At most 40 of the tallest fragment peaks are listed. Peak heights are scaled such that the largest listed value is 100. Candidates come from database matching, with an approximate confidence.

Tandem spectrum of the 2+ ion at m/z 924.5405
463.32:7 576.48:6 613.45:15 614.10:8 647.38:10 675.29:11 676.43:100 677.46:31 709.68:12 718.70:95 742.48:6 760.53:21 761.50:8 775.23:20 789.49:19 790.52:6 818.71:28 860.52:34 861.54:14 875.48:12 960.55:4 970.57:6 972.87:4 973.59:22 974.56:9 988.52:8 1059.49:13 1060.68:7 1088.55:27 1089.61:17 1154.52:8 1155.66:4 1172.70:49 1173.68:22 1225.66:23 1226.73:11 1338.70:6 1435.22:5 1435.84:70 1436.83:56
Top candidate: VISIPLHDIAIPLSGFR (confident, 99%)
Mods: none
Monoisotopic mass: 1847.0669 Da
Mass error: -0.2 ppm
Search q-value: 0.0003
Protein match: HECT-type E3 ubiquitin transferase (OsJ_35924, B9GCX0)
Measured neutral mass: 1847.066 Da
Peak labels: 613.45 = y11^2; 676.43 = y6; 677.46 = y6 isotope; 718.70 = y13^2; 742.48 = b7-H2O; 760.53 = b7; 761.50 = b7 isotope; 775.23 = y14^2; 789.49 = y7; 790.52 = y7 isotope; 818.71 = y15^2; 860.52 = y8; 861.54 = y8 isotope; 875.48 = b8; 960.55 = a9; 970.57 = b9-H2O; 973.59 = y9; 974.56 = y9 isotope; 988.52 = b9; 1059.49 = b10; 1060.68 = b10 isotope; 1088.55 = y10; 1089.61 = y10 isotope; 1172.70 = b11; 1173.68 = b11 isotope; 1225.66 = y11; 1226.73 = y11 isotope; 1338.70 = y12; 1435.84 = y13; 1436.83 = y13 isotope

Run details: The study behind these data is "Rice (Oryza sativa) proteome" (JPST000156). Material from Oryza sativa was analysed. Conditions of this sample: material: undifferentiated cultured cells; extract: tryptic digest. The digestion used trypsin. Note that the instrument was LTQ Orbitrap. Expect fragment mass errors of up to 0.5 m/z.